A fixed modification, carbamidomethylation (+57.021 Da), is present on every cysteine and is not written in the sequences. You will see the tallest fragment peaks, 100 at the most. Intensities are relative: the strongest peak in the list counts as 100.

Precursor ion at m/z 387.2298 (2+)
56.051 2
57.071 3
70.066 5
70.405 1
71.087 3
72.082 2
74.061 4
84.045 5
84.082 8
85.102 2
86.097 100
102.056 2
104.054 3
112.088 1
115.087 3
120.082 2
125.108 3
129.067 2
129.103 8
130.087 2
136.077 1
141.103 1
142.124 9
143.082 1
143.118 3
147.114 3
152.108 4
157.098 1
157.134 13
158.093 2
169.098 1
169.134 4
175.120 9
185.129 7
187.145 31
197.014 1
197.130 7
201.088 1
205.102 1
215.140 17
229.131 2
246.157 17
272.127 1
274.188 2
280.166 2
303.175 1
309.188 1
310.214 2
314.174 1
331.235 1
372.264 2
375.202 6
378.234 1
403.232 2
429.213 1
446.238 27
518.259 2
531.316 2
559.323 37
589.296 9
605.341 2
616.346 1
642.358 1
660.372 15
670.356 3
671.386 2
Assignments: 74.061 imm T, 84.045 imm E-H2O, 86.097 imm L/I, 102.056 imm E, 112.088 imm R-NH3, 157.134 int. IA-CO, 158.093 y1-NH3+, 175.120 y1+, 185.129 int. IA, 187.145 a2+, 197.130 b2-H2O+, 201.088 int. AE, 215.140 b2+, 229.131 y2-NH3+, 246.157 y2+, 272.127 int. AEA, 280.166 y5++, 310.214 b3-H2O+, 314.174 int. IAE, 375.202 y3+, 429.213 y4-NH3+, 446.238 y4+, 559.323 y5+, 642.358 y6-H2O+, 660.372 y6+
Sequence: LTIAEAR
Estimated confidence: near certain
Modifications: none
Formula: C33H60N10O11
Calculated monoisotopic mass: 772.4443 Da
Precursor mass error: +1.0 ppm
Intensity explained: 74%
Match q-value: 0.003
Measured neutral mass: 772.445 Da
Stretches of unproven order: none

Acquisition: Protease for the digest: trypsin. The measurements were made on Q Exactive.